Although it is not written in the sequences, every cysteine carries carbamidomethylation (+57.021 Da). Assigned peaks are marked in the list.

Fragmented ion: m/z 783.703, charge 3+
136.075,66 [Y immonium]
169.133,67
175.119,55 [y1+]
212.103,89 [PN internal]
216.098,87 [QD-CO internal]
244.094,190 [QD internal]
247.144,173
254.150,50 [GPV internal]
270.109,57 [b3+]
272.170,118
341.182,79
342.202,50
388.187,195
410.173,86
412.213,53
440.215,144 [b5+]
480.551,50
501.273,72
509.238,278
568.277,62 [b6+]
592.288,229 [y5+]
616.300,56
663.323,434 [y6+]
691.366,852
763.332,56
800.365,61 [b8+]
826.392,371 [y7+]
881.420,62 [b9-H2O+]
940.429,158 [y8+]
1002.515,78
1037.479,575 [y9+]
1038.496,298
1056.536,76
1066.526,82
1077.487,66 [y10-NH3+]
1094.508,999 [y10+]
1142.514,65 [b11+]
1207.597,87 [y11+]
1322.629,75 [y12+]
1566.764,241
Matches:
  DGPVAQMTVQDLGPNYANMTAR, 99%
Formula: C98H157N29O34S2
Calculated mass: 2348.0889 Da
Share of listed intensity explained: 57%
Bond coverage: 13 of 21
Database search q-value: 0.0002
Species: Trichoplusia ni

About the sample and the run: Species in the dataset: Spodoptera frugiperda and Trichoplusia ni. Peptides were generated by digestion with trypsin. Fragment m/z values are singly charged equivalents where a charge could be assigned, and as recorded otherwise.